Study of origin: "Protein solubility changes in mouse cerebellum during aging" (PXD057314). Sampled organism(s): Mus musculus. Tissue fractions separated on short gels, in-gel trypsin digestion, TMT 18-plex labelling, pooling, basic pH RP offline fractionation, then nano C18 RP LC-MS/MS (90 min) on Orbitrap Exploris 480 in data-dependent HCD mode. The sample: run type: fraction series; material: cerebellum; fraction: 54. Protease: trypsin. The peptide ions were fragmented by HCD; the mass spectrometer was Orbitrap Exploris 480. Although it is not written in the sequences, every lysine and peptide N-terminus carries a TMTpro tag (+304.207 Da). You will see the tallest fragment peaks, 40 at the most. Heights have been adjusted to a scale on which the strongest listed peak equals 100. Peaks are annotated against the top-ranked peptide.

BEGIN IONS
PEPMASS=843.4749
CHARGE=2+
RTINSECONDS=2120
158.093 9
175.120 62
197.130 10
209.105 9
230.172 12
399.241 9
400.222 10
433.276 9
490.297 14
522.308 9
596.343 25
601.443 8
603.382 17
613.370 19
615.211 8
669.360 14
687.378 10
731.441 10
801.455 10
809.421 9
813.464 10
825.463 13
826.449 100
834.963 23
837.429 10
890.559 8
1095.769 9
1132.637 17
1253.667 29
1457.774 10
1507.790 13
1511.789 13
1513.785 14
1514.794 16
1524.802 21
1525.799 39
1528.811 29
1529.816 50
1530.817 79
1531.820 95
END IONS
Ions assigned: 175.120: y1 +R | 1253.667: y11 | 433.276: b1 +Q | 490.297: b2 +G | 603.382: b3 +L | 731.441: b4 +Q | 1132.637: b8 | 158.093: y1-NH3 | 399.241: y3-H2O | 400.222: y3-NH3 | 837.429: y7-NH3 | 834.963: prec-NH3^2
Interpretation: QGLQTTQAHLER
Assignment confidence: 99%
Modified residues: only the fixed ones; Formula: C65[13C]7H121N21[15N]2O23; Error: +10.2 ppm; Intensity explained: 25%; Bonds covered: 6 of 11; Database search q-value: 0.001; From protein: GTPase-activating protein and VPS9 domain-containing protein 1 (Gapvd1, Q6PAR5); Taxon: Mus musculus; Precursor neutral mass: 1684.935 Da; Order not shown by the fragments: T5-A8, H9-E11